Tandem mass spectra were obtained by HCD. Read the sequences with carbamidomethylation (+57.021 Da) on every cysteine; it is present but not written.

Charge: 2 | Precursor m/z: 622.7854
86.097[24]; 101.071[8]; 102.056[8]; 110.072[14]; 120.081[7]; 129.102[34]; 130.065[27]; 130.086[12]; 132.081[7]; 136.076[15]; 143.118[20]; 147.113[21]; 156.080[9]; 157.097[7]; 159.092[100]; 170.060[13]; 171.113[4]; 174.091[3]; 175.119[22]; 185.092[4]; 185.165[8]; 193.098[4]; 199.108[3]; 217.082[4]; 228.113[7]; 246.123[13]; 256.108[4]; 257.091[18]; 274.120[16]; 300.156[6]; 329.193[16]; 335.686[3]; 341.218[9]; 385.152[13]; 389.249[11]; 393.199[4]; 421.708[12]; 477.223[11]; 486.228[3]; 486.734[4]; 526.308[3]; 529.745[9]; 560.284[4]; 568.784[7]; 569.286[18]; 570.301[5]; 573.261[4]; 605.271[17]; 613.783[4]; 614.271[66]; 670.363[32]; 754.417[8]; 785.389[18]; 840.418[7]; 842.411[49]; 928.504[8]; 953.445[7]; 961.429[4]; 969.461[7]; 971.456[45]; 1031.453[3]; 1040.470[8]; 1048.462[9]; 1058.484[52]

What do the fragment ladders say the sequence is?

Neutral mass 1243.556 Da (precursor m/z 622.7854, 2+).

For the y series, read from the C-terminus and start from water plus a proton (19.018):
y1 175.119: +156.101 = R
y3 389.249: +214.130 = a gap consistent with L/I + T
y4 526.308: +137.059 = H
y6 670.363: +144.055 = a gap consistent with G + S
y7 785.389: +115.026 = possibly D
y8 842.411: +57.022 = G
y9 971.456: +129.045 = E
y10 1058.484: +87.028 = S
What is left from the last y ion to MH+: 186.08 = W

Putting the steps together: WSEG{115.026}{144.055}H{214.130}R. This is not a full sequence.

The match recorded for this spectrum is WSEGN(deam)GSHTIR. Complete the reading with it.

Gap 115.026 -> N(deam) (115.027)
Gap 144.055 -> GS (144.053)
Gap 214.130 -> TI (214.132)
The whole peptide comes to 1243.558 Da, against 1243.556 measured.

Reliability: high
Fragment matches: 159.092 -> immonium W, 614.271 -> parent-NH3++, 1058.484 -> y10, 842.411 -> y8, 971.456 -> y9, 670.363 -> y6, 86.097 -> immonium L/I, 175.119 -> y1, 785.389 -> y7, 274.120 -> b2, 110.072 -> immonium H, 246.123 -> a2, 385.152 -> b3-H2O, 421.708 -> y8++, 389.249 -> y3, 477.223 -> y9-H2O++, 529.745 -> y10++, 1040.470 -> y10-H2O, 102.056 -> immonium E, 953.445 -> y9-H2O, 217.082 -> int(SE), 256.108 -> b2-H2O, 486.734 -> y9++ isotope, 393.199 -> y7++, 613.783 -> parent-H2O++, 335.686 -> y6++, 526.308 -> y4, 486.228 -> y9++